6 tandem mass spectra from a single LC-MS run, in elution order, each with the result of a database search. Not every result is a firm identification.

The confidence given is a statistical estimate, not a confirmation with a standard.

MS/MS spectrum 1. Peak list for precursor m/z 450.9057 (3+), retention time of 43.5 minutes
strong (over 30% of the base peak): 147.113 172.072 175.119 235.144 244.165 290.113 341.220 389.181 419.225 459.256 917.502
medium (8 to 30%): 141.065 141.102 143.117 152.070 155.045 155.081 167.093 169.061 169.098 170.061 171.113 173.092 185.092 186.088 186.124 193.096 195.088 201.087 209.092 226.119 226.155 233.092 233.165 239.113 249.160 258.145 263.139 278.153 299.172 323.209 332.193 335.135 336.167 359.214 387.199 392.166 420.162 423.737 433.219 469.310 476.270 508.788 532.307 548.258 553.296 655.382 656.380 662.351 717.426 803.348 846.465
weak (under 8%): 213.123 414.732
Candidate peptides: {"GNYVAEK(cam)ISGQK": "fairly high, 90%"}
Mass error: +1.0 ppm | Precursor neutral mass: 1349.695 Da
Ions assigned: {"y1": 147.113, "y8^2": 459.256, "b2": 172.072, "y8": 917.502, "y4": 419.225, "b2-NH3": 155.045, "y5": 532.307, "y9^2": 508.788, "y7": 846.465, "y6": 717.426, "b3": 335.135, "y3": 332.193, "y2-NH3": 258.145, "y6^2": 359.214, "y7^2": 423.737, "y7-H2O^2": 414.732}

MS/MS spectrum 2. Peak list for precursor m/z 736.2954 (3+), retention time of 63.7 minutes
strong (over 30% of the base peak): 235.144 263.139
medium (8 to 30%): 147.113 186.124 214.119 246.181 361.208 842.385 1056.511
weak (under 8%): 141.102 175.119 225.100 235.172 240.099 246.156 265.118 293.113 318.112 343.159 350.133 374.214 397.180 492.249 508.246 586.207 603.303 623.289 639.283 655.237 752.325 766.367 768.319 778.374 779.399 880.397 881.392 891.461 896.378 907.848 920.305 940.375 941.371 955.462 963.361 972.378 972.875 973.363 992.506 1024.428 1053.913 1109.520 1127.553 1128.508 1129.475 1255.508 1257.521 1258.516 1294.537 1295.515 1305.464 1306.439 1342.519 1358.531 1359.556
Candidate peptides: {"VYEGMMHSSC(cam)QQEM(ox)MDVK picked at isotope +1": "low, 45%", "VYEGMMHSSC(cam)QQEMM(ox)DVK picked at isotope +1": "very low, 25%", "VYEGM(ox)MHSSC(cam)QQEMMDVK picked at isotope +1": "very low, 10%", "VYEGMM(ox)HSSC(cam)QQEMMDVK picked at isotope +1": "very low, 10%"}
The doubt is over which residue is modified.
Protein match: Acyl-protein thioesterase 1 (Lypla1, P70470) | Species: Rattus norvegicus | Precursor neutral mass: 2205.864 Da (M+1 peak)
Ions assigned, taking the likeliest candidate: {"a2": 235.144, "b2": 263.139, "y2": 246.181, "y1": 147.113, "y3": 361.208, "int. YE": 293.113, "int. YE-CO": 265.118, "y16^2 M+1": 972.875, "y15^2": 907.848, "y11": 1358.531, "y6": 768.319, "y5": 639.283, "int. EGM": 318.112, "y17^2": 1053.913, "y11-CH4SO": 1294.537, "y16-H2O^2": 963.361, "y16^2": 972.378, "y7": 896.378, "y4": 492.249, "int. YEG": 350.133, "int. HS": 225.100, "y8": 1024.428, "y16-CH4SO^2": 940.375}

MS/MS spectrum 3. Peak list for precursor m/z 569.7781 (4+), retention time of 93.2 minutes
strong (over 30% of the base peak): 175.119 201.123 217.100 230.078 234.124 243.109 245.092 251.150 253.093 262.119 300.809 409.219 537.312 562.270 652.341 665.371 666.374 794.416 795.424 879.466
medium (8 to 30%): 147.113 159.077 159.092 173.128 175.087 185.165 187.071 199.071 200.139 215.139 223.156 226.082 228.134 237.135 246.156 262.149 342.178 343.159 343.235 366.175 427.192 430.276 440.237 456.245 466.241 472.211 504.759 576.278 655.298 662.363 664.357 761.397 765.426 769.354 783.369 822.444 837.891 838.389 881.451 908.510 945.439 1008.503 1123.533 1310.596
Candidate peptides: {"FNQVLHDIGEN(deam)EGGIDKFSR": "high, 99%"}
Mass error: -1.6 ppm | Protein match: 1,4-alpha-glucan branching enzyme (Gbe1, A0A0G2JTB2) | Species: Rattus norvegicus | Precursor neutral mass: 2275.083 Da
Ions assigned: {"y8": 879.466, "y5": 652.341, "y1": 175.119, "b2": 262.119, "y4": 537.312, "y3": 409.219, "b2-NH3": 245.092, "y10^2": 562.270, "a2": 234.124, "y8^2": 440.237, "int. LHD": 366.175, "y10": 1123.533, "y12^2": 655.298, "y15^2 M+1": 838.389, "y9^2": 504.759, "y9": 1008.503, "int. GGID": 343.159, "y2": 262.149, "y15^2": 837.891, "int. NQV": 342.178, "int. GGI": 228.134, "b4-NH3": 472.211, "y7": 822.444, "y14^2": 769.354, "y6": 765.426}

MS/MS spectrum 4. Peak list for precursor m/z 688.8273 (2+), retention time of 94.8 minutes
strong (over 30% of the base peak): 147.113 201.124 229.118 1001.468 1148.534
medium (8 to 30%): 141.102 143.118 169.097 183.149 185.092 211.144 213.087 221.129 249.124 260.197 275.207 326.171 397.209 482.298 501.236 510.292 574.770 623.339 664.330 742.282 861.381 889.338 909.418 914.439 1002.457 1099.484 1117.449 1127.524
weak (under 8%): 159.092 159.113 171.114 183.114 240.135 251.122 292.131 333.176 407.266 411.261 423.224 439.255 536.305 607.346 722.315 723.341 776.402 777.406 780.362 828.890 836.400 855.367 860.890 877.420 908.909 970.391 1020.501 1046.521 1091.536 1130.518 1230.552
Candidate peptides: {"DLFSD(-h2o)GHSEFLK": "medium, 80%"}
Precursor neutral mass: 1375.640 Da
Ions assigned: {"a2": 201.124, "y9": 1001.468, "y10": 1148.534, "b2": 229.118, "y1": 147.113, "y10^2": 574.770, "y8": 914.439, "b10": 1117.449, "y2": 260.197, "y5": 623.339, "y9^2": 501.236, "y4": 536.305, "b9": 970.391, "b11": 1230.552, "y3": 407.266, "y10-H2O": 1130.518}

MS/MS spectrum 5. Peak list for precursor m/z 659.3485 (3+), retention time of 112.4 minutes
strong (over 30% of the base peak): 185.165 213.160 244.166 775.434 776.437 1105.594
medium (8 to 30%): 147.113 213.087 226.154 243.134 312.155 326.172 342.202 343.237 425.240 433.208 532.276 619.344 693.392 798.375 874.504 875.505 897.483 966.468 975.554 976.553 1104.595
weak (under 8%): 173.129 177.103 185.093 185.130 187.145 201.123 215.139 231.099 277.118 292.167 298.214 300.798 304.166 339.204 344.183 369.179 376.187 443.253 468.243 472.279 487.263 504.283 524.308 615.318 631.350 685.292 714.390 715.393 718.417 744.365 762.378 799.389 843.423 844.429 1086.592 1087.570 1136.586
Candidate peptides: {"LN(deam)DGHFIPALGFGTYKPK": "fairly high, 85%"}
Mass error: +1.7 ppm | Precursor neutral mass: 1975.024 Da
Ions assigned: {"y2": 244.166, "y5-NH3": 619.344, "y8": 897.483, "b7": 798.375, "y1": 147.113, "y6": 693.392, "b9": 966.468, "y2-H2O": 226.154, "b6": 685.292, "a2": 201.123}

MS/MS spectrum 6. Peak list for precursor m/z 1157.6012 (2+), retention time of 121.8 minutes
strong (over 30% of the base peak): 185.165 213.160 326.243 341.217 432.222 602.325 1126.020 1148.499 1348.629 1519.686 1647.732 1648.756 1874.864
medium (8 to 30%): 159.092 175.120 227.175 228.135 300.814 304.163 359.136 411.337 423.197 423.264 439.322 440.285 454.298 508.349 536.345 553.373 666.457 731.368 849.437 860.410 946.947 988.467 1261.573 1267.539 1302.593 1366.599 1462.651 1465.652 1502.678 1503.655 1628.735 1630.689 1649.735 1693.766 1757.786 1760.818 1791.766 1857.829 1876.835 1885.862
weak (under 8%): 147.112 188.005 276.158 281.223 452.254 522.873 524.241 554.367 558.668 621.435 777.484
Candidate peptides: {"LVLLNLQGNSLC(cam)QEEGIQER picked at isotope +1": "high, 99%"}
Protein match: Geranylgeranyl transferase type-2 subunit alpha (Rabggta, Q08602) | Species: Rattus norvegicus | Precursor neutral mass: 2313.188 Da (M+1 peak)
Ions assigned: {"y13": 1519.686, "b2": 213.160, "b3": 326.243, "y14": 1647.732, "y3": 432.222, "y9": 1148.499, "int. LLN": 341.217, "y16": 1874.864, "a2": 185.165, "y5": 602.325, "y11": 1348.629, "b5-NH3": 536.345, "y15": 1760.818, "y14-NH3": 1630.689, "y6": 731.368, "int. VLLN": 440.285, "b5": 553.373, "y1": 175.120, "y10": 1261.573, "y2": 304.163, "y7": 860.410, "b6": 666.457, "int. LL": 227.175, "y8": 988.467, "y16-NH3": 1857.829, "int. LN": 228.135, "y12": 1462.651, "b4": 439.322, "y13-NH3": 1502.678, "b7-NH3": 777.484}

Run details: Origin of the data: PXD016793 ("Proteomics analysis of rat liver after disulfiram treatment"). The sample under study is from Rattus norvegicus. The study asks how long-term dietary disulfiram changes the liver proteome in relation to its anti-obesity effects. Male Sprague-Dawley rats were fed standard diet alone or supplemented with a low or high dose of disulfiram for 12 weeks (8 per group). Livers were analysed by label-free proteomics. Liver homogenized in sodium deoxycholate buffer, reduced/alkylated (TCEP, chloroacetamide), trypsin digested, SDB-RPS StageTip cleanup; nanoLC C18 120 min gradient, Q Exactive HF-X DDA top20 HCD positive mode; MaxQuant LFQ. Conditions of this sample: strain: Sprague-Dawley; material: liver; treatment: none (standard diet alone); dose: 0 mg/kg body weight; medium: standard diet; time: 12 weeks. The proteins were cleaved with trypsin. The peptide ions were fragmented by HCD.